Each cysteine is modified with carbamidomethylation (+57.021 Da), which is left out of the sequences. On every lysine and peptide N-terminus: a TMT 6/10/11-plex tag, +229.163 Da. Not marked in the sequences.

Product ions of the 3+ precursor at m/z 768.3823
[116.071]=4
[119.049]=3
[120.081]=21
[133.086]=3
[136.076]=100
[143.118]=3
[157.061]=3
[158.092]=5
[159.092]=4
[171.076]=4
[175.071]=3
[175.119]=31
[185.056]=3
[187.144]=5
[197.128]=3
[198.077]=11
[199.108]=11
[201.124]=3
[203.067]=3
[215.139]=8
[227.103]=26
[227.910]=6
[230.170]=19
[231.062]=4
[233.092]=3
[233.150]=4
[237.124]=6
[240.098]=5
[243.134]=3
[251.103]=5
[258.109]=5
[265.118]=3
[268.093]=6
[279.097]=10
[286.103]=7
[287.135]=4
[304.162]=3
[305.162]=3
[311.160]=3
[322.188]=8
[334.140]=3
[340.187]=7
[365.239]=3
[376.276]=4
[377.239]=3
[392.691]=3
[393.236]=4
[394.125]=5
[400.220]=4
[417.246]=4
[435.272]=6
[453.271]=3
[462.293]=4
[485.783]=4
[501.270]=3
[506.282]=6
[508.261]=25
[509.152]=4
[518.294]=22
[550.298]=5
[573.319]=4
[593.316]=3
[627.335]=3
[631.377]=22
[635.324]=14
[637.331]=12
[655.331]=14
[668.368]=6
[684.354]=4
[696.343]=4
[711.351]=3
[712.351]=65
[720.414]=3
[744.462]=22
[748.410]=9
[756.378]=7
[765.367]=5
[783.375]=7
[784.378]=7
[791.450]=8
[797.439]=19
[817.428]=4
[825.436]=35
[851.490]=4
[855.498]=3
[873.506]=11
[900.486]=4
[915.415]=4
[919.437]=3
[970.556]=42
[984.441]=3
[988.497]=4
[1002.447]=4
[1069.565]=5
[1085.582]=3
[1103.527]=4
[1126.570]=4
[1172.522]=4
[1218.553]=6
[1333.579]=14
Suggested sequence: YDFGIYDDDPEIITLER
Assignment confidence: secure
Alternative assignments: none in contention
Monoisotopic mass: 2302.1208 Da
Explained intensity: 70%
Backbone bonds with an ion: 16 of 16
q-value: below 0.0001
Taxon: Homo sapiens
Observed mass: 2302.125 Da
Marked peaks:
* 136.076 = imm. Y
* 712.351 = b4
* 970.556 = y8
* 825.436 = b5
* 175.119 = y1
* 227.103 = int(PE)
* 508.261 = b2
* 518.294 = y4
* 631.377 = y5
* 744.462 = y6
* 120.081 = imm. F
* 230.170 = tag ion
* 797.439 = a5
* 1333.579 = b9
* 655.331 = b3
* 873.506 = y7
* 199.108 = int(PE-CO)
* 279.097 = int(YD)
* 215.139 = int(IT)
* 340.187 = int(PEI)
* 1218.553 = b8
* 251.103 = int(YD-CO)
* 158.092 = y1-NH3
* 187.144 = int(IT-CO)
* 394.125 = int(YDD)
* 417.246 = y3
* 393.236 = b1
* 988.497 = b6
* 400.220 = y3-NH3
* 684.354 = a4
* 287.135 = y2-NH3
* 485.783 = y8++
* 1103.527 = b7
* 509.152 = int(YDDD)
* 231.062 = int(DD)
* 243.134 = int(EI)
* 1085.582 = y9
* 501.270 = y4-NH3
* 304.162 = y2
* 365.239 = a1
* 453.271 = int(PEII)
* 203.067 = int(DD-CO)
* 855.498 = y7-H2O
* 627.335 = a3
* 197.128 = int(IT-H2O)

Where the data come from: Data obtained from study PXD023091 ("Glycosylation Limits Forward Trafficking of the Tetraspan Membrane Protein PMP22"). The sample material stems from Homo sapiens. Recorded for this sample: strain: HEK293; material: cell lysate; treatment: anti-myc co-immunoprecipitation (PMP22 bait); extract: anti-myc immunoprecipitate; method: TMT 6-plex, MudPIT LC-MS/MS. Enzyme: trypsin. Fragmentation used: HCD.